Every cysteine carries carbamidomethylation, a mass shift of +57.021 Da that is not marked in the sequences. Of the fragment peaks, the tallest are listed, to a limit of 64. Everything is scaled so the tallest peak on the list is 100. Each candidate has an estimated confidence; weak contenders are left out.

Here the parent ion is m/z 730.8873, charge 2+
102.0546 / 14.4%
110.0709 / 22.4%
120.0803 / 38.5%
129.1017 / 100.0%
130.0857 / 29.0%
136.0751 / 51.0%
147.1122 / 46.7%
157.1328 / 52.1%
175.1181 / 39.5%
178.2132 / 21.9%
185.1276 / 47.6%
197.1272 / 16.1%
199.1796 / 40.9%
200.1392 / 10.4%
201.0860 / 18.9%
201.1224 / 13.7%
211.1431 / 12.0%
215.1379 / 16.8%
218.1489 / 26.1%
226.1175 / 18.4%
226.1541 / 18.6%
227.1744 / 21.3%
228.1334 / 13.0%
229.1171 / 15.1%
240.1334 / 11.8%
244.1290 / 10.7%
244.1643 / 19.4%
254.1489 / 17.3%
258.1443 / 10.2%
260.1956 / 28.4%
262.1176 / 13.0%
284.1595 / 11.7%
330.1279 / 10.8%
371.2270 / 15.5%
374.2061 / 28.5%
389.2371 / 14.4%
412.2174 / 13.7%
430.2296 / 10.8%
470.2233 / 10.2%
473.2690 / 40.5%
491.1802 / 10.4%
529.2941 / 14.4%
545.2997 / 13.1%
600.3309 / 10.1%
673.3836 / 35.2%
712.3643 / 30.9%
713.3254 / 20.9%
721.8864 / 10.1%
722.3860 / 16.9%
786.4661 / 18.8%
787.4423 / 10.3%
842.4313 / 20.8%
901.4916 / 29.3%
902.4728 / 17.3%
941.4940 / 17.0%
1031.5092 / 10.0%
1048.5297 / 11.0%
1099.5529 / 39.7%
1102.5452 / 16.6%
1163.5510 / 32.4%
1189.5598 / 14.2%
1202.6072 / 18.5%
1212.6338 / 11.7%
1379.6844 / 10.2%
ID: ALIDM[Oxidation]DLGNIEIK 99%
PTMs: oxidation on M5
Formula: C63H109N15O22S
Share of listed intensity explained: 39%
Neutral mass: 1459.760 Da
Order not fixed by the main ion series: A1-L2, G8-I10
Peak labels: y(1) at 147.1122, y(2) at 260.1956, y(3) at 389.2371, y(6) at 673.3836, y(7) at 786.4661, y(8) at 901.4916, y(9) at 1048.5297, y(10) at 1163.5510, b(2) at 185.1276, y(1)-18 at 129.1017, y(1)-17 at 130.0857, y(3)-18 at 371.2270, y(9)-17 at 1031.5092, y(10)-64 at 1099.5529, y(11)-64 at 1212.6338, a(2) at 157.1328, internal-IDM[Oxidation]D at 491.1802, imm E at 102.0546

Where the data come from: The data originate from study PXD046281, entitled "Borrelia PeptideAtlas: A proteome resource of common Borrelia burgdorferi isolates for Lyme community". Sampled organism(s): Borreliella burgdorferi. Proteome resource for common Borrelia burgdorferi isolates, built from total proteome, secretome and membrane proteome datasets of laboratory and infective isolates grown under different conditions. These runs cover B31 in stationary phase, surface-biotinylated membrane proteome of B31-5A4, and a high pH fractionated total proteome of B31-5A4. Conditions of this sample: run type: fraction series; strain: B31-5A4; extract: total proteome, high pH reversed-phase fractionation; fraction: fraction 3.